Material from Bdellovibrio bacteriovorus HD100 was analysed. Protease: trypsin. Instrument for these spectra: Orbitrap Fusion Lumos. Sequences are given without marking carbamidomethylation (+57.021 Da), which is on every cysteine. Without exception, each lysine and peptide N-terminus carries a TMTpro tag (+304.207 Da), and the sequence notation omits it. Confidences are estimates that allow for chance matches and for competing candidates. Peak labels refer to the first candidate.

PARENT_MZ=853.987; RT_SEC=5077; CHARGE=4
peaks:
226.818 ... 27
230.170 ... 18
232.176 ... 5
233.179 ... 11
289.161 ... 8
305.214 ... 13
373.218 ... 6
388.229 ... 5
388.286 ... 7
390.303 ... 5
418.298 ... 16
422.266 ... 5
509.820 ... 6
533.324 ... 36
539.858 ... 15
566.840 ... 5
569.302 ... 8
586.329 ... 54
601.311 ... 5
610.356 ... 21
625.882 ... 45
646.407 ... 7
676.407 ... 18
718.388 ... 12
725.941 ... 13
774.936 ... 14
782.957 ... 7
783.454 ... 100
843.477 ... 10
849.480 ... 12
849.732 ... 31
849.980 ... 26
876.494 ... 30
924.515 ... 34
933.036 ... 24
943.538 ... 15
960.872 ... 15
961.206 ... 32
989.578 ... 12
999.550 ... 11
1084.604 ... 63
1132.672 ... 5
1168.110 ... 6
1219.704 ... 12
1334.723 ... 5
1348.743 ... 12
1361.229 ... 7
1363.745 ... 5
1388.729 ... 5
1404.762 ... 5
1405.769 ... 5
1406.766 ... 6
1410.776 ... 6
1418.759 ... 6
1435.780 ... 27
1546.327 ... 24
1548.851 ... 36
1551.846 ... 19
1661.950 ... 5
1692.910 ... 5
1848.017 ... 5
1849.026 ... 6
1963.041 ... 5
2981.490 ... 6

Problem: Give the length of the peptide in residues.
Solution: 22 amino acid residues.

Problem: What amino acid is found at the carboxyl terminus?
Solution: Arginine (R).

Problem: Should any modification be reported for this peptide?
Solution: None to report.

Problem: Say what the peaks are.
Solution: y2 +NR 289.161, y3 +V 388.229, y5 +PT 586.329, y6^2 +K 509.820, y7 +N 1132.672, y7^2 566.840, y8 +S 1219.704, y8^2 610.356, y9 +E 1348.743, y10 +S 1435.780, y10^2 718.388, y11 +L 1548.851, y11^2 774.936, y12 +I 1661.950, y13 +W 1848.017, y13^2 924.515, y14 +D 1963.041, y18^2 1168.110, y20^3 +LK 960.872, b1 +L 418.298, b2 +D 533.324, b3 +L 646.407, b4^2 +K 539.858, b6^2 +GD 625.882, b7^2 +T 676.407, b8^2 +V 725.941, b9^2 +D 783.454, b10^2 +W 876.494, b11^2 +I 933.036, b12^2 +L 989.578, y5-NH3 569.302, y10-NH3 1418.759, a1 390.303, p-H2O^4 849.480, p-NH3^4 849.732, intact tag 305.214, p-NH3^4 13C 849.980, y20^3 13C 961.206, y13 13C 1849.026

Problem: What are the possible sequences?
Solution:
1. LDLKGDTVDWILSESNKPTVNR (confidence 99%)

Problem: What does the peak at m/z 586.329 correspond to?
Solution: The signal at m/z 586.329 is annotated y5: the last 5 residues (PTVNR), charge 1+.